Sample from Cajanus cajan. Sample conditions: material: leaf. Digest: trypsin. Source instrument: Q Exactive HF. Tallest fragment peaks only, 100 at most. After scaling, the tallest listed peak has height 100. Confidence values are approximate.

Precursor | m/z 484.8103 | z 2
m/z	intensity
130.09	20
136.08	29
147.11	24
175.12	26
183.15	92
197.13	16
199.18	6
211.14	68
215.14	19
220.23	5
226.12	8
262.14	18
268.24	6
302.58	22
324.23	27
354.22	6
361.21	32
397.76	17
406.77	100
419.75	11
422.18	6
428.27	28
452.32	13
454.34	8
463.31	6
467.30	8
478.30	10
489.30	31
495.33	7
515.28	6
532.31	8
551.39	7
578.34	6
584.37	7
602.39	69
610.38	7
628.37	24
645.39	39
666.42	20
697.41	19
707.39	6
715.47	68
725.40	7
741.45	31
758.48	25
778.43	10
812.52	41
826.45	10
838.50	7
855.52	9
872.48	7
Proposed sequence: LPLLK(carb)VDK (0.90)
Modifications: carbamylation on K5
Calculated monoisotopic mass: 967.6066 Da
Error: -0.6 ppm
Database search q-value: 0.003
Order taken from the database: none
Labelled peaks:
130.09,y1-NH3
147.11,y1
183.15,a2
211.14,b2
262.14,y2
324.23,b3
361.21,y3
419.75,y7-NH3 2+
428.27,y7 2+
495.33,int(PLLK(carb))
515.28,y4-NH3
532.31,y4
628.37,y5-NH3
645.39,y5
741.45,y6-NH3
758.48,y6
838.50,y7-NH3
855.52,y7